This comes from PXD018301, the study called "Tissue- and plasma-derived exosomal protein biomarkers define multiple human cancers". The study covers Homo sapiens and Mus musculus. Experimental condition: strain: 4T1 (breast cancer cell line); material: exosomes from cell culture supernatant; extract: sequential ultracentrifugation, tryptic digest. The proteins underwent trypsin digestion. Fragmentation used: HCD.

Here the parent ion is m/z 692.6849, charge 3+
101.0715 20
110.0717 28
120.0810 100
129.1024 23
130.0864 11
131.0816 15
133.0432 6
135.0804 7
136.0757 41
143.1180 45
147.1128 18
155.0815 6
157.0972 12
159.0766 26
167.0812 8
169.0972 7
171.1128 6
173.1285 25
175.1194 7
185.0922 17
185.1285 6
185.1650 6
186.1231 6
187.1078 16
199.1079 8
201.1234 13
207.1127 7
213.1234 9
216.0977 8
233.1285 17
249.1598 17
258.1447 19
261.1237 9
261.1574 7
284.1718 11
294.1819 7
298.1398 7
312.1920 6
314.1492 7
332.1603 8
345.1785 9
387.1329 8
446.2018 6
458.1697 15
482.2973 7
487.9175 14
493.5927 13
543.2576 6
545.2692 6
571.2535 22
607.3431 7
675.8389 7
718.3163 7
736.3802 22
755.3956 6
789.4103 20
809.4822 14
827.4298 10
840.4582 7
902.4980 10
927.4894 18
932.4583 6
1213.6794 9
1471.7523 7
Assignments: 147.1128 [y1], 284.1718 [y2], 840.4582 [y8], 927.4894 [y9], 1471.7523 [y14], 736.3802 [y14++], 159.0766 [b2], 258.1447 [b3], 345.1785 [b4], 129.1024 [y1-H2O], 130.0864 [y1-NH3], 131.0816 [a2], 314.1492 [PSF-H2O internal], 332.1603 [PSF internal], 446.2018 [PSFN internal], 545.2692 [PSFNV internal], 110.0717 [imm H], 120.0810 [imm F], 136.0757 [imm Y]
Rank 1: SAVSPYPSFNVSSDVAALHK (confidence 0.90)
Modifications: none
Elemental formula: C93H142N24O30
Calculated monoisotopic mass: 2075.0324 Da
Precursor error: +0.2 ppm
Share of listed intensity explained: 44%
Bonds covered: 8 of 19
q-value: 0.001
Source protein: Annexin A1 (Anxa1, P10107)
Location: 34-53
Peptide ends: one end was not made by the enzyme
Residues the ladder does not order: S1-A2, P5-Y6, P7-V11, S13-L18